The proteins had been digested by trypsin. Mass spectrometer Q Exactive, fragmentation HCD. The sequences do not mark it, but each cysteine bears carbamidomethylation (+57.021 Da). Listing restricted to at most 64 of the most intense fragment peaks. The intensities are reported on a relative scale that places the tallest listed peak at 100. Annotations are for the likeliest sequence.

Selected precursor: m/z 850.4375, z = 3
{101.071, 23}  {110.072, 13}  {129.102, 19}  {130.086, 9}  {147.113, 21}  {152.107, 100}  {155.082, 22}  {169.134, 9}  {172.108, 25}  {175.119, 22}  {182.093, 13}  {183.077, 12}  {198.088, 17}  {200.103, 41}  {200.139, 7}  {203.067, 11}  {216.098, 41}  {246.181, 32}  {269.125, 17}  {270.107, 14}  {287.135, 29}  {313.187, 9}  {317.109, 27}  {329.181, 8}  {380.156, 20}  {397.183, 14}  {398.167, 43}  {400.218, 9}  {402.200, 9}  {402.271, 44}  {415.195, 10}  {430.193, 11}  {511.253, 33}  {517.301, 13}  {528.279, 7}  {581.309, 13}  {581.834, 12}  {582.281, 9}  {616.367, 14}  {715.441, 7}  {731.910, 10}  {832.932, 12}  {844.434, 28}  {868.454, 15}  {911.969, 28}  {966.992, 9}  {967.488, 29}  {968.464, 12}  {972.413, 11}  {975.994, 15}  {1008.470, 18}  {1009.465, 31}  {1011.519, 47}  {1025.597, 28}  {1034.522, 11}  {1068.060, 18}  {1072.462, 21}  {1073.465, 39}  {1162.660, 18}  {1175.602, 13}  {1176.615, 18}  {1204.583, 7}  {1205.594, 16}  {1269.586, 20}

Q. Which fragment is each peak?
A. 101.071 [a1] | 110.072 [H immonium] | 129.102 [y1-H2O] | 130.086 [y1-NH3] | 147.113 [y1] | 172.108 [a2] | 182.093 [b2-H2O] | 183.077 [b2-NH3] | 198.088 [internal-SQ-H2O] | 200.103 [b2] | 203.067 [internal-SD] | 216.098 [internal-SQ] | 246.181 [y2] | 269.125 [b3-H2O] | 270.107 [b3-NH3] | 287.135 [b3] | 313.187 [internal-QLA] | 329.181 [internal-SQL] | 397.183 [b4-H2O] | 398.167 [b4-NH3] | 400.218 [internal-ASQL] | 402.271 [y4] | 415.195 [b4] | 511.253 [b5-NH3] | 517.301 [y5] | 528.279 [b5] | 581.309 [b6-H2O] | 581.834 [y11++] | 616.367 [y6] | 715.441 [y7] | 731.910 [y14++] | 832.932 [y16++] | 844.434 [p-H2O+++] | 868.454 [y17++] | 911.969 [y18++] | 966.992 [y19-H2O++] | 975.994 [y19++] | 1011.519 [y20++] | 1025.597 [y10] | 1068.060 [y21++] | 1162.660 [y11] | 1175.602 [y23++]

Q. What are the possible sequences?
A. QASQLAQSASDTAQHGGK[+68.0262]VVDGVVK - almost certain

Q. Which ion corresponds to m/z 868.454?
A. m/z 868.454 is assigned as y17++, that is, the last 17 residues (ASDTAQHGGKVVDGVVK), charge 2+.

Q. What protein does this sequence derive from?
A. Methyl-accepting chemotaxis protein II (tar, P07017), residues 323 to 347.

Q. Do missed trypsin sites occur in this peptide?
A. Count: 0.